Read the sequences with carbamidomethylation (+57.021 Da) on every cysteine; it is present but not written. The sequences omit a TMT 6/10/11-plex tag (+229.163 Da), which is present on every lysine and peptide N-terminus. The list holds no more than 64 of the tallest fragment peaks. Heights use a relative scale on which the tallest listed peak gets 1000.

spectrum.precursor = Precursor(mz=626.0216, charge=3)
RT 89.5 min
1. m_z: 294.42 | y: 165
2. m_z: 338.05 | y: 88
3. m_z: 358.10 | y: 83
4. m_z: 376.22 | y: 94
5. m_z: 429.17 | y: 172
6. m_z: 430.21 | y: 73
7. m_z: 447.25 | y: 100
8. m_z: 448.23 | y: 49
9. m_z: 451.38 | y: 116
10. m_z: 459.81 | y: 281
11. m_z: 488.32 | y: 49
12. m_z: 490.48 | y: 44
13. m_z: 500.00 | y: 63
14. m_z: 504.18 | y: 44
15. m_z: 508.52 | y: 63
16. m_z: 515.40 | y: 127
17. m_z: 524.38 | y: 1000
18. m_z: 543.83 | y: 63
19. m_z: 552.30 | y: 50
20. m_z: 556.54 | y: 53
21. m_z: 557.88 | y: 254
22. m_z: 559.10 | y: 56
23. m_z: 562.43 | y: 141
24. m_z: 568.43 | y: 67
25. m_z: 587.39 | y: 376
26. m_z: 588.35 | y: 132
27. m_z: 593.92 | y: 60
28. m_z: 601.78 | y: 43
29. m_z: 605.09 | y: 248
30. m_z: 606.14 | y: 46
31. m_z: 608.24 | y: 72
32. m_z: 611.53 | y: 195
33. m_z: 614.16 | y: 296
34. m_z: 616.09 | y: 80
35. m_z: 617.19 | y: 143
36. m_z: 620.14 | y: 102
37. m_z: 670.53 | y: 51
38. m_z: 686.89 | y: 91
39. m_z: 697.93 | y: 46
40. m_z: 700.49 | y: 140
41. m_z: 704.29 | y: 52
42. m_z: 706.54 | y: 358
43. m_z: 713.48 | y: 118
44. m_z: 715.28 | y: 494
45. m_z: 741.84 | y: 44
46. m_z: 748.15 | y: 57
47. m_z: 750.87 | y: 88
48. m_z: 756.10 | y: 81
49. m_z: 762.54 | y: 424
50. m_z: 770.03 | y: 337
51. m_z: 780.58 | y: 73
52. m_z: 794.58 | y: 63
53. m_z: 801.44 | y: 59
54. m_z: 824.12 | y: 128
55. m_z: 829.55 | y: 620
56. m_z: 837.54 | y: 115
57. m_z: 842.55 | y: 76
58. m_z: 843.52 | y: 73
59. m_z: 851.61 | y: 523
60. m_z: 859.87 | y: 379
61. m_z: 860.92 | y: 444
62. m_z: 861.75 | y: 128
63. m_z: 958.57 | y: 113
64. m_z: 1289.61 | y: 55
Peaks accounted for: 294.42 is b5(2+), 338.05 is y2, 451.38 is y3, 459.81 is y7(2+), 488.32 is b4, 524.38 is y8(2+), 552.30 is y4, 557.88 is b9(2+), 587.39 is b5, 588.35 is b5 13C, 620.14 is prec-H2O(3+), 700.49 is b6, 713.48 is b12(2+), 762.54 is y6, 770.03 is b13(2+), 780.58 is y14(2+), 829.55 is b7, 842.55 is b14-H2O(2+), 851.61 is b14(2+), 958.57 is b8, 1289.61 is y10
Ranking:
- SGGGVLEERPLTLYR (99%)
Molecular formula: C80[13C]4H139N22[15N]O25
Theoretical neutral mass: 1875.0417 Da
Error: +0.7 ppm
Share of listed intensity explained: 49%
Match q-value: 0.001
Protein: ATPase family AAA domain-containing protein 5 (ATAD5, Q96QE3)
Species: Homo sapiens
Observed mass: 1875.043 Da
Order not fixed by the main ion series: P10-L11

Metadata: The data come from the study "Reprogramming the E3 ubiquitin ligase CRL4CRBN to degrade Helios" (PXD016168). This one is from Homo sapiens. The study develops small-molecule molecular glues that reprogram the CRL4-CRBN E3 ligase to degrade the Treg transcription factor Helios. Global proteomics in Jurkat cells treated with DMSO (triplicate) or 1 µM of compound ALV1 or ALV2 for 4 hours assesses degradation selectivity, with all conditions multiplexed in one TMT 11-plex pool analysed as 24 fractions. Recorded for this sample: run type: fraction series; strain: Jurkat; material: cells; health: T-cell acute lymphoblastic leukemia cell line; time: 4 hours; tmt channels: vehicle (DMSO) x3, ALV1 1 µM, ALV2 1 µM; fraction: 12. Peptides were generated by digestion with trypsin. Spectra were recorded on Orbitrap Fusion Lumos using CID fragmentation. Fragment masses are of low resolution, good to about 0.5 m/z.